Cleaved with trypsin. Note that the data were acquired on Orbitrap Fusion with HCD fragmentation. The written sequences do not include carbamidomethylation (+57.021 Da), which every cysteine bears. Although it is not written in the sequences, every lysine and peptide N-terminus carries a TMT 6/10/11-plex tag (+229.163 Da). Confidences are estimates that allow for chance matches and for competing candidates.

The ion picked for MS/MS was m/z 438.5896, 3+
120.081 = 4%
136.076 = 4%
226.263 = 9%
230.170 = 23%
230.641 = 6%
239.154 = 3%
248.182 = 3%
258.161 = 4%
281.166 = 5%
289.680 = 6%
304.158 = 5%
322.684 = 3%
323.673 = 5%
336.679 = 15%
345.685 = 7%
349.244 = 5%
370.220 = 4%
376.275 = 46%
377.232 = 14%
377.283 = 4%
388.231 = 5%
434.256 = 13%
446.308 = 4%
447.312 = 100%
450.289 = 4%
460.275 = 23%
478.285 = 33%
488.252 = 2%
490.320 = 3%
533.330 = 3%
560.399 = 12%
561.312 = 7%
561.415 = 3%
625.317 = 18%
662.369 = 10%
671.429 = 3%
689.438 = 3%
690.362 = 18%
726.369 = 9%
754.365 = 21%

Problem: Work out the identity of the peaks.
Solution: 447.31: y2 | 376.28: y1 | 478.29: b2 | 460.28: b2-H2O | 230.17: tag ion | 754.37: b4 | 690.36: b4-CH4SO | 625.32: b3 | 377.23: b1 | 560.40: y3 | 726.37: a4 | 349.24: a1 | 120.08: F immonium | 450.29: a2 | 689.44: y4 | 671.43: y4-H2O

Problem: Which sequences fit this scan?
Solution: FTM(ox)ELAK, 99%